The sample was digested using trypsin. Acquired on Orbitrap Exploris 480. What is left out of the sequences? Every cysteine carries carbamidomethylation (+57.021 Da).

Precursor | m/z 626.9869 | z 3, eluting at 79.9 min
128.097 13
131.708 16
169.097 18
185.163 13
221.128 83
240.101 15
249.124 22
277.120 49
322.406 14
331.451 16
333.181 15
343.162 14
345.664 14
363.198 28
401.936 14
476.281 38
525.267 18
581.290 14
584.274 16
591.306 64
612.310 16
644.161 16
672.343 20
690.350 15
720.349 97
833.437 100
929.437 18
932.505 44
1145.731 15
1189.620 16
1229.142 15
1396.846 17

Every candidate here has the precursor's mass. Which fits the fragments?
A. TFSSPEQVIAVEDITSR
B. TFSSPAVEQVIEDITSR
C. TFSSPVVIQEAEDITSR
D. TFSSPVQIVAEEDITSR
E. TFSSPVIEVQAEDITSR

B - TFSSPAVEQVIEDITSR. Counting the matched b and y ions gives 5 for A, 9 for B, 6 for C, 5 for D and 5 for E.

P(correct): 99%
Ion assignments: internal PA = 169.097 | a2 = 221.128 | b2 = 249.124 | internal SSPA = 343.162 | y3 = 363.198 | y4 = 476.281 | internal PAVEQ = 525.267 | y5 = 591.306 | b7-H2O = 672.343 | b7 = 690.350 | y6 = 720.349 | y7 = 833.437 | b9-H2O = 929.437 | y8 = 932.505 | y10 = 1189.620